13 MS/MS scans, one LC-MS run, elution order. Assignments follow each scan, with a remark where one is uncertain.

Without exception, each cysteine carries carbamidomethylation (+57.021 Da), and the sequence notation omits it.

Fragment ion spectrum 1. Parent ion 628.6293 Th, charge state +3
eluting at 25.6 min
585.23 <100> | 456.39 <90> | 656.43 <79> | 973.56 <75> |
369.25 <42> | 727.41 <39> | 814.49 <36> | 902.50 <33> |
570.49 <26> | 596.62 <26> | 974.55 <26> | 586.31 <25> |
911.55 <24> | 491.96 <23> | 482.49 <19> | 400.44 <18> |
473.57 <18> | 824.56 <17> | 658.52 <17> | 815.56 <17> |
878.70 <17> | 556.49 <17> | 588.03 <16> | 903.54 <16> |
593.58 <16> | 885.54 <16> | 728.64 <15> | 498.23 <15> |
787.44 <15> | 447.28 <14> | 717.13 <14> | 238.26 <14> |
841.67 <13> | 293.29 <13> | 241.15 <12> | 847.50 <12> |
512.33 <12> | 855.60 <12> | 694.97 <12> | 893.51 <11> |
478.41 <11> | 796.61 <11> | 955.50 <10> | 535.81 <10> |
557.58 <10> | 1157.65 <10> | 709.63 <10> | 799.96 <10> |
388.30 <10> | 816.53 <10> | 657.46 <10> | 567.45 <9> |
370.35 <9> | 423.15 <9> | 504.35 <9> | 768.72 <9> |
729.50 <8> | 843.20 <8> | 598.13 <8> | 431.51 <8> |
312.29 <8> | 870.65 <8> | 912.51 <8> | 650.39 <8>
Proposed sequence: unidentified
Neutral mass: 1882.866 Da

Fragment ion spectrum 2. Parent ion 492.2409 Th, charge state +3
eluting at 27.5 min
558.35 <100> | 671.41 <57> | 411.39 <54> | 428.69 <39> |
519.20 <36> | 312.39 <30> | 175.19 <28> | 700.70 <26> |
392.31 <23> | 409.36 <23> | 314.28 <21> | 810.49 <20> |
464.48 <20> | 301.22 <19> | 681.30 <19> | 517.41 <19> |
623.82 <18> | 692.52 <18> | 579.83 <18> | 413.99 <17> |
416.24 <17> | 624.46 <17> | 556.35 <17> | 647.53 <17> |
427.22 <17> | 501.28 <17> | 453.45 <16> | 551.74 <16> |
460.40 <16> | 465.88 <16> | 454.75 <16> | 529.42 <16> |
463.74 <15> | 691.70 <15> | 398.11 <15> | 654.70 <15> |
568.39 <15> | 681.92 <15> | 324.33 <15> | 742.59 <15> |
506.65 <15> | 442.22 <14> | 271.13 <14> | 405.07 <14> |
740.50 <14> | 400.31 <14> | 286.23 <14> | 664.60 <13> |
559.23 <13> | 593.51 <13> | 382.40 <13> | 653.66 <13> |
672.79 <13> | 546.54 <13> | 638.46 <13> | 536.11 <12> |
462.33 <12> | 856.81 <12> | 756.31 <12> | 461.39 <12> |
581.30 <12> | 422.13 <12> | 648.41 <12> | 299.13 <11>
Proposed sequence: no confident match
Neutral mass: 1473.701 Da

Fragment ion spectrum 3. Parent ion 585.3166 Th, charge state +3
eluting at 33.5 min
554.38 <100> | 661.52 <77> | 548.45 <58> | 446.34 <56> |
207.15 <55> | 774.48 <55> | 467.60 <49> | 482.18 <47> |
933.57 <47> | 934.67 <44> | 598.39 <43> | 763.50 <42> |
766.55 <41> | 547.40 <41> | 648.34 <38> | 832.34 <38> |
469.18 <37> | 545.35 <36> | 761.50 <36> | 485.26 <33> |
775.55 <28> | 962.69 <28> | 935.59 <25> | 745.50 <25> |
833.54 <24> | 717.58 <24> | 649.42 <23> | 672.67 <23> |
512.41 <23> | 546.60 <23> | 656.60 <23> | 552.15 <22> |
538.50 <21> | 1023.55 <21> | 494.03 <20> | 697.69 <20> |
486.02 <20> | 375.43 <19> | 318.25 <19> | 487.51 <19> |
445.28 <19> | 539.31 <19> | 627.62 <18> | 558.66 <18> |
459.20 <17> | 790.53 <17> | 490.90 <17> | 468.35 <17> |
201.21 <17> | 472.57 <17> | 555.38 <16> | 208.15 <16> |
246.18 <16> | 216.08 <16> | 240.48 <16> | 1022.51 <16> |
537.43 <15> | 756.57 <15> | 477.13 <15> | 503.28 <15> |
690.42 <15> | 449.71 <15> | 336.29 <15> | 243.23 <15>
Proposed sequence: unknown
Neutral mass: 1752.928 Da

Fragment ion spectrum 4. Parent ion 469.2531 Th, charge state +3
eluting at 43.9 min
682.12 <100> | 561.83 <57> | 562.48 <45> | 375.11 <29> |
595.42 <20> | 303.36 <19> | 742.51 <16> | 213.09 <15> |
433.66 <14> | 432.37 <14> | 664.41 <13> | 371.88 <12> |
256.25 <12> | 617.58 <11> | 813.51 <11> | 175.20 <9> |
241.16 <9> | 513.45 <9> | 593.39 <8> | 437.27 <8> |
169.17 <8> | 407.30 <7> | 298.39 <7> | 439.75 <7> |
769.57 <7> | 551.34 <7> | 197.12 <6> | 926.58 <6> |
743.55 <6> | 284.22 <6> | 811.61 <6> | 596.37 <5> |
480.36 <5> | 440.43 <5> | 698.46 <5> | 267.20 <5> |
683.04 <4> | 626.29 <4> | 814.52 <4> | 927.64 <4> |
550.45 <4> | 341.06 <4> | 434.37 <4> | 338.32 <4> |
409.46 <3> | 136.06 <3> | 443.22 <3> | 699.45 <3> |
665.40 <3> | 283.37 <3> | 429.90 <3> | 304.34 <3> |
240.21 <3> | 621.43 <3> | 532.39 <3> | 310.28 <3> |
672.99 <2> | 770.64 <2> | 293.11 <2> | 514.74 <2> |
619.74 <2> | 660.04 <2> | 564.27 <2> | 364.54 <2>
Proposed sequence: no peptide assigned
Neutral mass: 1404.737 Da

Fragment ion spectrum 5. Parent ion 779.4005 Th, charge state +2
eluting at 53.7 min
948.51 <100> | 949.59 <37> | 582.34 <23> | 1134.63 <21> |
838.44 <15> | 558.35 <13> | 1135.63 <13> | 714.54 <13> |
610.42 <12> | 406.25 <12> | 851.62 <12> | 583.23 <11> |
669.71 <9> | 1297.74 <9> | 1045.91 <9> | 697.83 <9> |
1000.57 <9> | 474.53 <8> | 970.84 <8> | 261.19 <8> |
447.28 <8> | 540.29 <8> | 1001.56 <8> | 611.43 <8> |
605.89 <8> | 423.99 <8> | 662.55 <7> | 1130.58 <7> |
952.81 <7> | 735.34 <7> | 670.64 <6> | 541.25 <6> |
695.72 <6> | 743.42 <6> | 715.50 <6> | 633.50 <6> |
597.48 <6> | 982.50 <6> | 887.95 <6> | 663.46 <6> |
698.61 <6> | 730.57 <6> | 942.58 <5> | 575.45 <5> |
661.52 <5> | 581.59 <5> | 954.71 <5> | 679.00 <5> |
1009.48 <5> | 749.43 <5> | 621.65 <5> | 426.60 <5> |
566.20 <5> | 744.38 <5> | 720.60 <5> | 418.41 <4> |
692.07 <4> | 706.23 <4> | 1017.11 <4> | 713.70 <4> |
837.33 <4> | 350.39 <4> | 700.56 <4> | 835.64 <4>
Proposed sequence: YPYWPHRPIESL (prob. 90%)
Theoretical neutral mass: 1556.7776 Da
Mass error: +5.7 ppm
Explained intensity: 52%
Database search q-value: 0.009
Neutral mass: 1556.786 Da
Interpreted peaks: 558.35 -> y5 | 714.54 -> y6 +R | 851.62 -> y7 +H | 948.51 -> y8 +P | 1134.63 -> y9 +W | 1297.74 -> y10 +Y | 697.83 -> y11(2+) +P | 261.19 -> b2 +YP | 610.42 -> b4 +YW | 1000.57 -> b7 +PHR | 406.25 -> b3-H2O | 982.50 -> b7-H2O | 582.34 -> a4 | 540.29 -> y5-H2O or b8-H2O(2+) | 715.50 -> y6 M+1 | 949.59 -> y8 M+1 | 1135.63 -> y9 M+1

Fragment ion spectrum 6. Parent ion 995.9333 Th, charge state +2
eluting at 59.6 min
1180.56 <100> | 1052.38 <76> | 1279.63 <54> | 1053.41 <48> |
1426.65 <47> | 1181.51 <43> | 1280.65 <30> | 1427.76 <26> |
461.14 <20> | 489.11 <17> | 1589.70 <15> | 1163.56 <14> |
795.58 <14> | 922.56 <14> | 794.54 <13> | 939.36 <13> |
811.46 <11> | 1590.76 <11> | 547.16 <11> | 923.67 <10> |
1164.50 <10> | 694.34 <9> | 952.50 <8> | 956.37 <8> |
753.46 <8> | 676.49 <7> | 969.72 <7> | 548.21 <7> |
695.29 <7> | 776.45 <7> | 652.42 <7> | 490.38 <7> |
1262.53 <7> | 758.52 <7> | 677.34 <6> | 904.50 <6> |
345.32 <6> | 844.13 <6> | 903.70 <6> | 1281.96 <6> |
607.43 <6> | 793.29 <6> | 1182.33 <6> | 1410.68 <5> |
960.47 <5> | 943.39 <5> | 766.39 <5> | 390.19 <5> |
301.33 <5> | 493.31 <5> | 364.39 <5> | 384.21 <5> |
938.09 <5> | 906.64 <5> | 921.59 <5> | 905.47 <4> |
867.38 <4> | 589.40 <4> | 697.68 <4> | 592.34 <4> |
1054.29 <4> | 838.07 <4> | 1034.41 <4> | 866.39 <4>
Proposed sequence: unknown
Neutral mass: 1989.852 Da

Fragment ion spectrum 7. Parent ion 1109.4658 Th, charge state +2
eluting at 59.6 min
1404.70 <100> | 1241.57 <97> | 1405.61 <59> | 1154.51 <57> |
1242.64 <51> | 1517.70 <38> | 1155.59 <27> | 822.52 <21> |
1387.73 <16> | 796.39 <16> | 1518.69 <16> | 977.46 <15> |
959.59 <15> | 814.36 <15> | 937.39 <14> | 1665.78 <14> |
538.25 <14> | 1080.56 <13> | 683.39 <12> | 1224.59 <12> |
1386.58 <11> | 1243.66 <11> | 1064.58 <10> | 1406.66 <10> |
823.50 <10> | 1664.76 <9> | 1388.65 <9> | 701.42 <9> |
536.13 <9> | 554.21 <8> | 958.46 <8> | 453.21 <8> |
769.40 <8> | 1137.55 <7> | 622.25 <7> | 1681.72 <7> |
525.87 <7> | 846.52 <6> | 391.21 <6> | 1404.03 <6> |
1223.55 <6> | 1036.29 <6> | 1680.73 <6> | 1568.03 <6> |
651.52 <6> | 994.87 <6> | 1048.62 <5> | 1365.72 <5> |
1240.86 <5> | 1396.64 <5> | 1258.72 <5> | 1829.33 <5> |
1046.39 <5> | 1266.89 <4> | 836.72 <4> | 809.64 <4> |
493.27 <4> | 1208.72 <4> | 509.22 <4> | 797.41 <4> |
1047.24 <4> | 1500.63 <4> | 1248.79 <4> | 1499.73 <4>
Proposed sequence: TCEYFIYSGCDGNLNNYK (prob. 99%)
Theoretical neutral mass: 2216.9143 Da
Mass error: +1.2 ppm
Explained intensity: 78%
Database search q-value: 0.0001
Neutral mass: 2216.917 Da
Interpreted peaks: 538.25 -> y4 | 651.52 -> y5 +L | 822.52 -> y7 +GN | 937.39 -> y8 +D | 1154.51 -> y10 +GC | 1241.57 -> y11 +S | 1404.70 -> y12 +Y | 1517.70 -> y13 +I | 1664.76 -> y14 +F | 391.21 -> b3 +TCE | 554.21 -> b4 +Y | 701.42 -> b5 +F | 814.36 -> b6 +I | 977.46 -> b7 +Y | 1064.58 -> b8 +S | 1396.64 -> b11 +GCD | 1680.73 -> b14 +GNL | 1080.56 -> y9-NH3 | 1137.55 -> y10-NH3 | 1223.55 -> y11-H2O | 1224.59 -> y11-NH3 | 1386.58 -> y12-H2O | 1499.73 -> y13-H2O | 1500.63 -> y13-NH3 | 536.13 -> b4-H2O | 683.39 -> b5-H2O | 796.39 -> b6-H2O | 1046.39 -> b8-H2O | 797.41 -> b6-H2O M+1 | 823.50 -> y7 M+1 | 1155.59 -> y10 M+1 | 1242.64 -> y11 M+1 | 1405.61 -> y12 M+1 | 1518.69 -> y13 M+1 | 1681.72 -> b14 M+1

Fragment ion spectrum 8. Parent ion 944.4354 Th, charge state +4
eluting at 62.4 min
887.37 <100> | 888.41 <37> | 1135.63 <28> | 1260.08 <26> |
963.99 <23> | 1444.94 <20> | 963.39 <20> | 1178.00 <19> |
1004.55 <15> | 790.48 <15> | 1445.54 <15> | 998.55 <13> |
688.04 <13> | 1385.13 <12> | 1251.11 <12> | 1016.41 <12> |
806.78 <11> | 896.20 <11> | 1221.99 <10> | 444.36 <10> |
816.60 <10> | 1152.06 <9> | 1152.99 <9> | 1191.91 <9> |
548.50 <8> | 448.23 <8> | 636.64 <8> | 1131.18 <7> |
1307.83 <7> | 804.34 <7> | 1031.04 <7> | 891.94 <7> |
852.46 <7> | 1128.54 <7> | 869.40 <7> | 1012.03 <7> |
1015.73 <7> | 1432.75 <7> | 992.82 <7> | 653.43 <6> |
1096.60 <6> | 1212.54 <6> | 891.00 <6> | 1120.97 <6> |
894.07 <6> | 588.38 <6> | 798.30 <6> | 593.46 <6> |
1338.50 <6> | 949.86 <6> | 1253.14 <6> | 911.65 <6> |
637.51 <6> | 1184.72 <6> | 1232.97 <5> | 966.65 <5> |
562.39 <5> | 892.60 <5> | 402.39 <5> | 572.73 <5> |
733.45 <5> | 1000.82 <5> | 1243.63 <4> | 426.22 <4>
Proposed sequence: FHLSEPEASTQFMTQYYQDSQKLQPGEGSSEPK (prob. 99%)
Theoretical neutral mass: 3773.7155 Da
Mass error: -0.8 ppm
Explained intensity: 48%
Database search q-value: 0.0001
Neutral mass: 3773.712 Da
Interpreted peaks: 733.45 -> y7 | 790.48 -> y8 +G | 887.37 -> y9 +P | 444.36 -> y9(2+) | 1015.73 -> y10 +Q | 1128.54 -> y11 +L | 1135.63 -> y20(2+) | 1432.75 -> y25(2+) | 911.65 -> b8 | 998.55 -> b9 +S | 688.04 -> b12(2+) +TQF | 1031.04 -> b17(2+) | 1260.08 -> b21(2+) | 1444.94 -> b24(2+) +KLQ | 1178.00 -> b31(3+) | 869.40 -> y9-H2O | 1251.11 -> b21-H2O(2+) | 888.41 -> y9 M+1

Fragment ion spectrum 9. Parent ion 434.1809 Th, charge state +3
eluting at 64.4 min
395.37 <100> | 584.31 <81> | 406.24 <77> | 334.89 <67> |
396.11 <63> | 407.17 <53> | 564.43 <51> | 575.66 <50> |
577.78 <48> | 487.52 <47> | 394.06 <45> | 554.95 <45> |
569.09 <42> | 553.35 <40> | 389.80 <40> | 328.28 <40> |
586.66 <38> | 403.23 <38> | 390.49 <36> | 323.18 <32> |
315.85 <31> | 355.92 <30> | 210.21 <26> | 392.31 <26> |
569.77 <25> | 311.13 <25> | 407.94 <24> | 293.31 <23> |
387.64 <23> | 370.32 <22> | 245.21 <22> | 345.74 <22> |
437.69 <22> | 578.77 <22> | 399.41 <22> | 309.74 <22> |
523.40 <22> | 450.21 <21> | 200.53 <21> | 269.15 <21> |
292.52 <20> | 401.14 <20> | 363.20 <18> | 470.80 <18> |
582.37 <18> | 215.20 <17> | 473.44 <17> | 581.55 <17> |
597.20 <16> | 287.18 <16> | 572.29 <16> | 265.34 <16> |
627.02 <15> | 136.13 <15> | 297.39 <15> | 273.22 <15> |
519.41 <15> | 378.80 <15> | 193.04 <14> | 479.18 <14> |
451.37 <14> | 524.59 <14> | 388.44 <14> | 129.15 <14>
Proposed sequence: unknown
Neutral mass: 1299.521 Da

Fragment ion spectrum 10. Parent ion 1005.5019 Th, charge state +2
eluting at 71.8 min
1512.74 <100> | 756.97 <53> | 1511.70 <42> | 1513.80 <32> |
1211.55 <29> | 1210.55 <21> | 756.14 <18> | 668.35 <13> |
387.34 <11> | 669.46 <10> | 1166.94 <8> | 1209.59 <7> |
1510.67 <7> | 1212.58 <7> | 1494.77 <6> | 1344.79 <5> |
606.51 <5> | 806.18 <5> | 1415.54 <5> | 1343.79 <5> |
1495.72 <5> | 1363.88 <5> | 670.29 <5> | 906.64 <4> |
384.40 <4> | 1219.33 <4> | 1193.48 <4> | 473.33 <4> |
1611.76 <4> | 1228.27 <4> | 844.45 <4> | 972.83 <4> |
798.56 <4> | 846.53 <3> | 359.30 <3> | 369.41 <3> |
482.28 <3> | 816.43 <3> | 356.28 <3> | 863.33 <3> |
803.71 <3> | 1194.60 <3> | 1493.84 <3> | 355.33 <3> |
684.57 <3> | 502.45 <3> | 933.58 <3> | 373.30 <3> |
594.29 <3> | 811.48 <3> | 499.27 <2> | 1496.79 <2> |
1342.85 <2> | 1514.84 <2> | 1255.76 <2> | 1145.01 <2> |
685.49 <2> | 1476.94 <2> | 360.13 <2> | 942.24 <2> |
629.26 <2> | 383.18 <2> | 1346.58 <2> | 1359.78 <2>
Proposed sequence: unknown
Neutral mass: 2008.989 Da

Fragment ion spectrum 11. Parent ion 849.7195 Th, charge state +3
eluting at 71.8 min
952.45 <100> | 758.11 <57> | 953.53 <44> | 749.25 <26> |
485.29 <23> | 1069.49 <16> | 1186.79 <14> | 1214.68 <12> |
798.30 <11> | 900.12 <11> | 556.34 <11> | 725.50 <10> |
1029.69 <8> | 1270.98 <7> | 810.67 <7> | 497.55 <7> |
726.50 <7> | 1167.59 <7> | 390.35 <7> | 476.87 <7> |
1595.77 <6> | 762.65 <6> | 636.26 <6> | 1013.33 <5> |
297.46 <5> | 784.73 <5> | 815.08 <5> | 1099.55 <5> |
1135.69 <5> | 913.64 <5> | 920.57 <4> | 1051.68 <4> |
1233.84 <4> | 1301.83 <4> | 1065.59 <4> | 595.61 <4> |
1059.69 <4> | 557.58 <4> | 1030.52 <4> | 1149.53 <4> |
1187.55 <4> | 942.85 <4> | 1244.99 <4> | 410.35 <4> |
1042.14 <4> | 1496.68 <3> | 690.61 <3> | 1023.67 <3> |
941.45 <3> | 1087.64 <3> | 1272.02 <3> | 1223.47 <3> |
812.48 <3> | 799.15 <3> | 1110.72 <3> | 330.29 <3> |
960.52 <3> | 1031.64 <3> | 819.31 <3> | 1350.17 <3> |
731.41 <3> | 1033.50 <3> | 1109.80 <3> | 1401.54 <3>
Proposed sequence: VFYPELGNLGCM[+15.9949]VVPECNNYR (prob. 90%)
Theoretical neutral mass: 2546.1392 Da
Mass error: -1.0 ppm
Explained intensity: 55%
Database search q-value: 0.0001
Neutral mass: 2546.137 Da
Interpreted peaks: 952.45 -> y7 | 476.87 -> y7(2+) | 758.11 -> y12(2+) | 900.12 -> y15(2+) +GNL | 1069.49 -> y18(2+) +PEL | 410.35 -> b3 +VFY | 636.26 -> b5 +PE | 920.57 -> b8 +LGN | 1496.68 -> b13 | 1595.77 -> b14 +V | 798.30 -> b14(2+) | 1186.79 -> b20(2+) | 731.41 -> b6-H2O | 749.25 -> b6 or b13(2+) | 953.53 -> y7 M+1

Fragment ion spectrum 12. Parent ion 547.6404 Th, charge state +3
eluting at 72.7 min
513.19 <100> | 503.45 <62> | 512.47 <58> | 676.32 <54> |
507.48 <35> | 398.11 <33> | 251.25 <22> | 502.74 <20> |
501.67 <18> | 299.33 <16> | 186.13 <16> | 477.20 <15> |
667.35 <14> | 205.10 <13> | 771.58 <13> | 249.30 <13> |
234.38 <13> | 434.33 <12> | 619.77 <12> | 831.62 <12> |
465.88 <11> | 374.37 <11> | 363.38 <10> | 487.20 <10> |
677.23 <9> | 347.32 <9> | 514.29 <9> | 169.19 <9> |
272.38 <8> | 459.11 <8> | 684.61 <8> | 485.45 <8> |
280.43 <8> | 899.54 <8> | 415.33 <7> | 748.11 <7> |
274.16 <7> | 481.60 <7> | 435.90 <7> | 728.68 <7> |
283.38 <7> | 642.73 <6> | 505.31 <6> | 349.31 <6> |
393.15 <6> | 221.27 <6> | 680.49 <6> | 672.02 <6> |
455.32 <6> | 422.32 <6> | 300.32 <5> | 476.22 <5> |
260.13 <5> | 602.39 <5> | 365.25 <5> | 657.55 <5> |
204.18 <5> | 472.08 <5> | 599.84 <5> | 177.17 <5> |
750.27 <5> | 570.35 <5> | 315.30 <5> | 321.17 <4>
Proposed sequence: none found
Neutral mass: 1639.899 Da

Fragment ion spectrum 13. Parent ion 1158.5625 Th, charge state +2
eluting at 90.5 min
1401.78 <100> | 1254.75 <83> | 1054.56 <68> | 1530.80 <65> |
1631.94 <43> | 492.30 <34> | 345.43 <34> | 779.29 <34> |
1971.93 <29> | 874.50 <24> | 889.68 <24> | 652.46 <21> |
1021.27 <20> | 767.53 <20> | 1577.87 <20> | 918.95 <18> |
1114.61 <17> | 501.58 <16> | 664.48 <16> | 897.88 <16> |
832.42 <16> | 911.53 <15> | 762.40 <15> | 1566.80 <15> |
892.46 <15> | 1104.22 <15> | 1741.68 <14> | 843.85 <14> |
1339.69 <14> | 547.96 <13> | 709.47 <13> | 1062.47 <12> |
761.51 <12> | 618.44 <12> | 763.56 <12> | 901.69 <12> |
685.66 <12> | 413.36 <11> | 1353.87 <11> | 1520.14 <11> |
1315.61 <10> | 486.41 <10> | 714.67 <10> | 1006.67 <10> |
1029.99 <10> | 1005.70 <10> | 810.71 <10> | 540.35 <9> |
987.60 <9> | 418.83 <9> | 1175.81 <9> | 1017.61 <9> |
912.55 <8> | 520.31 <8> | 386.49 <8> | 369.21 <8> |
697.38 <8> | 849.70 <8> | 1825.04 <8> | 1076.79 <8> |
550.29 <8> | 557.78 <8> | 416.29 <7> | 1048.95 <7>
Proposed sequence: VASWLQTEFLSFQDGDFPTK (prob. 99%)
Theoretical neutral mass: 2315.1110 Da
Mass error: -0.2 ppm
Explained intensity: 52%
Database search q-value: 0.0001
Neutral mass: 2315.110 Da
Interpreted peaks: 345.43 -> y3 +PTK | 492.30 -> y4 +F | 664.48 -> y6 +GD | 779.29 -> y7 +D | 1054.56 -> y9 +FQ | 1254.75 -> y11 +LS | 1401.78 -> y12 +F | 1530.80 -> y13 +E | 1631.94 -> y14 +T | 1029.99 -> y17(2+) +WLQ | 685.66 -> b6 | 1062.47 -> b9 +TEF | 1175.81 -> b10 +L | 1825.04 -> b16 | 1971.93 -> b17 +F | 761.51 -> y7-H2O | 762.40 -> y7-NH3 | 1021.27 -> y17-H2O(2+) | 416.29 -> a4

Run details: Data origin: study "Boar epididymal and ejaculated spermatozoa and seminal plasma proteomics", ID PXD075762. The sample analysed here came from Sus scrofa domesticus. Conditions of this sample: strain: Pietrain; material: epididymal spermatozoa; health: mature fertile; fraction: gel band 14; extract: SDS extraction, SDS-PAGE in-gel tryptic digest. Proteins were cut into peptides with trypsin. Measured on LTQ Orbitrap Velos (CID). Fragment masses are of low resolution, good to about 0.5 m/z.